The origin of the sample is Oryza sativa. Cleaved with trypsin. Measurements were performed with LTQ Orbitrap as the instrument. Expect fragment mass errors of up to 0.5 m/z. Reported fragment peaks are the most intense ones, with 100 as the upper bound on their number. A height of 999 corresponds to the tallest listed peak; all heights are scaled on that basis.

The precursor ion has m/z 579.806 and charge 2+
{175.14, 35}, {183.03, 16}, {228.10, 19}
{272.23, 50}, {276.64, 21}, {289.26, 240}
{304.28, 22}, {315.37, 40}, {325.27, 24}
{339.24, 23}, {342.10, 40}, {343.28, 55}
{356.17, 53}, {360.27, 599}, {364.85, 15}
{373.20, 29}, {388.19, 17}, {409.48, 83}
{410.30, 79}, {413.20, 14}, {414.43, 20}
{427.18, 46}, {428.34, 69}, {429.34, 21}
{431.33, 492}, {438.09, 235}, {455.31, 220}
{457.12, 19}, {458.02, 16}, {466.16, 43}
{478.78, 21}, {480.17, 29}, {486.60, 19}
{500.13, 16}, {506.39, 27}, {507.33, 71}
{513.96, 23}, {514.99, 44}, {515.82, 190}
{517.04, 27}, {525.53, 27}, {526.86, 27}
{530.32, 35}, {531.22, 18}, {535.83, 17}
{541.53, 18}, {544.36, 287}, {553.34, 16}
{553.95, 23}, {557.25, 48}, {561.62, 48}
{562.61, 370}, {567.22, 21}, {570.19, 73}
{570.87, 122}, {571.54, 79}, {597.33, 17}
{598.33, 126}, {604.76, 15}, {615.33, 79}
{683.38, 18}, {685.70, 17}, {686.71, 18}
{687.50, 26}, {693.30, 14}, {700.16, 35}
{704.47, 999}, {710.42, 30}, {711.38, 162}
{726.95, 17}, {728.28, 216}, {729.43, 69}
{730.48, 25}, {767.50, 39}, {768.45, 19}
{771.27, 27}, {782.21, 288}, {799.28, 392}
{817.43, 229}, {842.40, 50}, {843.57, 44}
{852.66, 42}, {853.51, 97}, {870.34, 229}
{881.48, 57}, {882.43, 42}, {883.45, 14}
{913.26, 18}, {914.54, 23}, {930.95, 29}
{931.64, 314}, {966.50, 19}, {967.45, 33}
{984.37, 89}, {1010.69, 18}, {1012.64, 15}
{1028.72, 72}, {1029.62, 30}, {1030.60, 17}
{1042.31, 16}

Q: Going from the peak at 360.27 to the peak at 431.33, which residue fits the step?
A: Spacing 71.06 -> alanine (A), residue mass 71.04.

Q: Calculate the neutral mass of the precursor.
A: 1157.597 Da, obtained as 2 × (m/z − 1.00728).

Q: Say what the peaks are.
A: 175.14 y1; 289.26 y2; 360.27 y3; 431.33 y4; 544.36 y5; 704.47 y6; 817.43 y7; 409.48 y7^2; 931.64 y8; 515.82 y9^2; 455.31 b5; 615.33 b6; 728.28 b7; 799.28 b8; 870.34 b9; 984.37 b10; 272.23 y2-17; 343.28 y3-17; 914.54 y8-17; 325.27 b4-17; 438.09 b5-17; 598.33 b6-17; 710.42 b7-18; 711.38 b7-17; 853.51 b9-17; 967.45 b10-17; 570.87 precursor-18^2; 729.43 b7 M+1

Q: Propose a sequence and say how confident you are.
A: GAVNLC[Carbamidomethyl]LAANR (prob. 99%)

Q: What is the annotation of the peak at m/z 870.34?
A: The peak at m/z 870.34 comes from b9, that is, the first 9 residues (GAVNLCLAA), charge 1+.

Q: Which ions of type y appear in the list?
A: y1, y2, y3, y4, y5, y6, y7, y8 and y9.

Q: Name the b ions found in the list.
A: b5, b6, b7, b8, b9 and b10.